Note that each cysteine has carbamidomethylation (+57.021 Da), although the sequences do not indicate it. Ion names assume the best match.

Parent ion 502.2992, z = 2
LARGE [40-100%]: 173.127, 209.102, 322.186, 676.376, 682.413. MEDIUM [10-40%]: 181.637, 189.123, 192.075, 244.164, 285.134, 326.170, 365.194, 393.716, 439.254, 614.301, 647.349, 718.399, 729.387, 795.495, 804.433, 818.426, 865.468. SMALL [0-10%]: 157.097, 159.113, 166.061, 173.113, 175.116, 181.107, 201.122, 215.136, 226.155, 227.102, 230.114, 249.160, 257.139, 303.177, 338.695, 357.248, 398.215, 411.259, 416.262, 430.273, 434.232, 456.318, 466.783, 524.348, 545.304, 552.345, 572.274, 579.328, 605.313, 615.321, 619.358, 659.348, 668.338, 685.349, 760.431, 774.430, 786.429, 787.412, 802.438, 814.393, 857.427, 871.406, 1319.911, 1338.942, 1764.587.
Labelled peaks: [(244.164, "y(2) +PK"), (357.248, "y(3) +L"), (456.318, "y(4) +V"), (682.413, "y(6) +PE"), (795.495, "y(7) +I"), (466.783, "y(8)^2 +H"), (209.102, "b(2) +AH"), (322.186, "b(3) +I"), (647.349, "b(6) +PEV"), (760.431, "b(7) +L"), (226.155, "y(2)-H2O"), (181.107, "a(2)"), (619.358, "a(6)"), (326.170, "internal-PEV"), (439.254, "internal-IPEV")]
Likeliest peptide: AHIPEVLPK
ID confidence: 99%
Lower-ranked matches: none
Modifications: none; Calculated monoisotopic mass: 1002.5862 Da; Bonds covered: 6 of 8; Species: Saccharomyces cerevisiae; Order taken from the database: P4-E5, P8-K9

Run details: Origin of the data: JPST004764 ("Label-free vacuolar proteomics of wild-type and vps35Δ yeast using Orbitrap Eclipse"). The sample comes from Saccharomyces cerevisiae. Conditions of this sample: strain: BY4741; material: isolated vacuoles; genotype: wild type; time: stationary phase. Proteins were proteolysed with trypsin. Mass spectrometer: Orbitrap Eclipse. Fragmentation method: HCD.